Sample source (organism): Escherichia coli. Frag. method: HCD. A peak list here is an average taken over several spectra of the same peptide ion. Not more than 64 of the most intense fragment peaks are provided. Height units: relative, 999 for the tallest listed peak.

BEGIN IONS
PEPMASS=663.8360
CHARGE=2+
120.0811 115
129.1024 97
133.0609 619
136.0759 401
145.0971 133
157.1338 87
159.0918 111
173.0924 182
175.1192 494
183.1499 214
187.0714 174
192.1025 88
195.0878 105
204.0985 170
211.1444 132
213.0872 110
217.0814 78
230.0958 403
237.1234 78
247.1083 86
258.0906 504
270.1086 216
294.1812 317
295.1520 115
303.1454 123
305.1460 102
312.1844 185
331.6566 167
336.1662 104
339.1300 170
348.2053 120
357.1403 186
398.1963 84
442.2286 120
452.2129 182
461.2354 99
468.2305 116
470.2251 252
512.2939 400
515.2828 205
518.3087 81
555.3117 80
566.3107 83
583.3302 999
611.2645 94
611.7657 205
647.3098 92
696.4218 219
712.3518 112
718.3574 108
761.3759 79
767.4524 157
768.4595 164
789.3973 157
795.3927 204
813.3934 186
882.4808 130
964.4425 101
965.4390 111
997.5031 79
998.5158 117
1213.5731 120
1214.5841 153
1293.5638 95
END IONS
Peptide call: ISEDDAIASIHR (99%)
PTMs: none; Chemical formula: C55H91N17O21; Share of listed intensity explained: 25%; Protein match: 4-aminobutyrate aminotransferase GabT (gabT, P22256); Taxon: Escherichia coli
Marked peaks:
m/z 583.3302: y5
m/z 175.1192: y1
m/z 512.2939: y4
m/z 696.4218: y6
m/z 767.4524: y7
m/z 1214.5841: y11 13C
m/z 882.4808: y8
m/z 1213.5731: y11
m/z 295.1520: y2-NH3
m/z 566.3107: y5-NH3
m/z 997.5031: y9